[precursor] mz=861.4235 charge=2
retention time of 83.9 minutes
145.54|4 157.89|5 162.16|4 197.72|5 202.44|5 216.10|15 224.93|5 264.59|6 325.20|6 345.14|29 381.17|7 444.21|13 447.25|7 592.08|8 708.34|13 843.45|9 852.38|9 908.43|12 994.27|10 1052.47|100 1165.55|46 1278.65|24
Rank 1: SQEVLIGSAEQAGGGYR [very likely, 90%]
Modifications: none
Theoretical neutral mass: 1720.8380 Da
Matched intensity: 74%
Backbone bonds with an ion: 7 of 16
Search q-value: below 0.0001
From protein: Uncharacterized protein (Bd3181, Q6MIH6)
Measured neutral mass: 1720.832 Da
Stretches of unproven order: S1-Q2, G7-S8, A9-E10, Q11-R17
Matched peaks:
* 216.10 = b2
* 345.14 = b3
* 444.21 = b4
* 708.34 = y7
* 908.43 = y9
* 1052.47 = y11
* 1165.55 = y12
* 1278.65 = y13

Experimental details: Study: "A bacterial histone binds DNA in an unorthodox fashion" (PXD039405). Sample details: organism: Bdellovibrio bacteriovorus; material: cells; extract: whole cell extract; method: Q Exactive, HCD, 120 min gradient. Peptides were produced with trypsin as the protease. Peptides were fragmented with HCD.